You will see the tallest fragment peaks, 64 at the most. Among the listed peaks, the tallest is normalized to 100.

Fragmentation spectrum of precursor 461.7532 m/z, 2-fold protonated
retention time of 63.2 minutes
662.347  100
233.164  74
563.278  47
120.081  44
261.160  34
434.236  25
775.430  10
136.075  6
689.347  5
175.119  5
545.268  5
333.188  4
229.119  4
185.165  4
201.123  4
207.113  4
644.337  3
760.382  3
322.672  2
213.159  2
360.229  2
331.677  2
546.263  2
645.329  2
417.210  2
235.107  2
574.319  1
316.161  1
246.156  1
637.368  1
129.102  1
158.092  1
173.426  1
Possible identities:
#1 FLVETSAR - almost certain, 99%
Intensity explained: 93% | From protein: Phosphate propanoyltransferase (CLOSTASPAR_02636, C0D055) | Protein positions: 3-10 | Taxon: [Clostridium] asparagiforme | Order not fixed by the main ion series: none
Assigned peaks:
120.081 Imm-F
158.092 y1-NH3
175.119 y1
185.165 int(LV-CO)
201.123 int(VE-CO)
213.159 int(LV)
229.119 int(VE)
233.164 a2
246.156 y2
261.160 b2
316.161 y3-NH3
322.672 y6-H2O++
331.677 y6++
333.188 y3
360.229 b3
417.210 y4-NH3
434.236 y4
545.268 y5-H2O
563.278 y5
644.337 y6-H2O
662.347 y6
775.430 y7

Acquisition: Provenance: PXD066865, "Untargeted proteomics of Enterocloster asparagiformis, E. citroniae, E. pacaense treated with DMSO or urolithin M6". Study of urolithin metabolism by gut Enterocloster species. Cultures of E. asparagiformis, E. citroniae and E. pacaense were treated with urolithin M6 or DMSO vehicle, and untargeted proteomics was used to find proteins induced by the urolithin, leading to a 10-hydroxy urolithin dehydroxylase operon (uxd). Experimental condition: material: cell lysate; treatment: vehicle (DMSO); time: 4 h. Digested with trypsin. The instrument in this experiment was Orbitrap Fusion.